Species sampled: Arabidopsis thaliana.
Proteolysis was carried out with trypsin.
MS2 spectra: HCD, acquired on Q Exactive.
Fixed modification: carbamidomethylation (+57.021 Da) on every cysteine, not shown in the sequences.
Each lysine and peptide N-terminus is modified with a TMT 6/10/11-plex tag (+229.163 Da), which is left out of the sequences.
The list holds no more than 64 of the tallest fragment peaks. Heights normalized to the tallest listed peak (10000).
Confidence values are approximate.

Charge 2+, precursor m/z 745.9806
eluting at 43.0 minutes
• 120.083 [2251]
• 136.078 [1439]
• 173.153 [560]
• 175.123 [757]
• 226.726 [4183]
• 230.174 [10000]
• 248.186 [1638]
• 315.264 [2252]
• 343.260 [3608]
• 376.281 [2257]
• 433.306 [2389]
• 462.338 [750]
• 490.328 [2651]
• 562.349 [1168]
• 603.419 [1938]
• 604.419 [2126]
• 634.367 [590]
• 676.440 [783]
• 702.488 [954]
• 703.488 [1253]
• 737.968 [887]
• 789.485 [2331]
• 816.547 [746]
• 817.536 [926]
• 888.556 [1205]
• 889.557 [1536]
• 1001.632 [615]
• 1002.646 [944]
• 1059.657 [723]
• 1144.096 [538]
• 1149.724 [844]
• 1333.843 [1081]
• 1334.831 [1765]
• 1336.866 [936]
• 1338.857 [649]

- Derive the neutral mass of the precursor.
  M = (m/z − 1.00728) × 2 = 1489.947 Da.

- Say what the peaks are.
  tag ion at 230.17, b1+ at 343.26, b2+ at 490.33, y2+ at 433.31, y5+ at 789.49, y1+ at 376.28, a1+ at 315.26, imm F at 120.08, b3+ at 603.42, y6+ at 888.56, y3+ at 562.35, b4+ at 702.49, a2+ at 462.34, b5+ at 816.55, y7+ at 1001.63

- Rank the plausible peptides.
  LFLVNLEGK
Reliability: near certain, 99%